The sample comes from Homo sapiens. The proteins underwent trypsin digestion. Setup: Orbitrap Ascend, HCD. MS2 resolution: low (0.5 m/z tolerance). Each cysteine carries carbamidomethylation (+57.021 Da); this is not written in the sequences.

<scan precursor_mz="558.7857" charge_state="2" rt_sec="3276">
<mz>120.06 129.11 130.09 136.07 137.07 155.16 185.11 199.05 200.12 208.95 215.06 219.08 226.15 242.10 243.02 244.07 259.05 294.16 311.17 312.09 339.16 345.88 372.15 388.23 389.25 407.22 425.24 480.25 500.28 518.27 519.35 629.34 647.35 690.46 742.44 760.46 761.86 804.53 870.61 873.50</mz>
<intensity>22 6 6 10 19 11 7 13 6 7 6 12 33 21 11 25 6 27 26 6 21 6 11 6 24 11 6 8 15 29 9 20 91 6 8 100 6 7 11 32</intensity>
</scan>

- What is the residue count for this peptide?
  It has 9 residues.

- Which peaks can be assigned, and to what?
  m/z 155.16: y1
m/z 242.10: y2
m/z 389.25: y3
m/z 518.27: y4
m/z 647.35: y5
m/z 760.46: y6
m/z 873.50: y7
m/z 244.07: b2
m/z 137.07: y1-H2O
m/z 500.28: y4-H2O
m/z 629.34: y5-H2O
m/z 742.44: y6-H2O
m/z 226.15: b2-H2O
m/z 339.16: b3-H2O
m/z 120.06: Imm-F
m/z 519.35: y4 iso1

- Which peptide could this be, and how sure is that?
  ENILEEFSK(+8), confident, 99%

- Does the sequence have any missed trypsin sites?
  There are none.

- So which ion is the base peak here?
  Peak m/z 760.46 -> y6: the last 6 residues (LEEFSK), charge 1+.

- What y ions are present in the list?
  y1, y2, y3, y4, y5, y6 and y7.